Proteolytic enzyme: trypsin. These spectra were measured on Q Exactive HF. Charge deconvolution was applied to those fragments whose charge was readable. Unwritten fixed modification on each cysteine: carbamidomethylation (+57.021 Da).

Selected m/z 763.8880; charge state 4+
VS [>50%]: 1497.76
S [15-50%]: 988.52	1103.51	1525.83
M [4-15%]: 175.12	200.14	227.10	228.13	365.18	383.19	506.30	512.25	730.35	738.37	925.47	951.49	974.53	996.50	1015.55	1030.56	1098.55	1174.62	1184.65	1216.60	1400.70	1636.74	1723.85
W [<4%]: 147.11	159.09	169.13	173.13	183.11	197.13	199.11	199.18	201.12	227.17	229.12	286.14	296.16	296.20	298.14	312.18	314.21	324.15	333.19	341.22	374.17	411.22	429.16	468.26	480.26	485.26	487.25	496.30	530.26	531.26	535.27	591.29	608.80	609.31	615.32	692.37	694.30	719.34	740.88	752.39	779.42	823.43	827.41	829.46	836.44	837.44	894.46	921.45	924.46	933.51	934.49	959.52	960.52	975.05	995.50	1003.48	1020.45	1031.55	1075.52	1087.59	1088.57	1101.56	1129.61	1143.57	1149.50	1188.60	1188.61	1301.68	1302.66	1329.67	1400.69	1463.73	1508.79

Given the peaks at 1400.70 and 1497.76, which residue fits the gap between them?
Delta = 97.06; match: proline (P) (residue mass 97.05).

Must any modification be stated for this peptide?
The answer is no.

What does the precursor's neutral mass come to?
First m/z − 1.00728, then × 4: 3051.523 Da.

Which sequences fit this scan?
DPVRDFPFELIPEPPESGPPGPWALHR
Confidence: very high
Other contenders: none close

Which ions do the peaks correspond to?
imm(W) at 159.09 | internal PV-CO at 169.13 | y1+ at 175.12 | internal PV at 197.13 | internal PE-CO at 199.11 | internal LI-CO at 199.18 | internal PE at 227.10 | internal LI at 227.17 | y5+++ at 228.13 | y2+ at 312.18 | internal PEP at 324.15 | internal PFE at 374.17 | b4+ at 468.26 | y4+ at 496.30 | internal PPGPW at 535.27 | b10++ at 608.80 | b6+ at 730.35 | y14-NH3++ at 740.88 | y6+ at 779.42 | b7+ at 827.41 | y7+ at 836.44 | y8+ at 933.51 | b18-NH3++ at 1003.48 | y9+ at 1030.56 | a9+ at 1075.52 | y10+ at 1087.59 | b9+ at 1103.51 | y11+ at 1174.62 | a10+ at 1188.60 | b10+ at 1216.60 | a11+ at 1301.68 | b11+ at 1329.67 | y13+ at 1400.70 | y14+ at 1497.76 | y16+ at 1723.85

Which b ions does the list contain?
b4, b6, b7, b9, b10 and b11.

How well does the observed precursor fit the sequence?
Referenced to the computed m/z of 763.8883, the error is -0.5 ppm.

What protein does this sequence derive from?
N-terminal kinase-like protein (Scyl1, G3IGT2), residues 7 to 33.

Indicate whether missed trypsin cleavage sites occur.
1 altogether: after R4.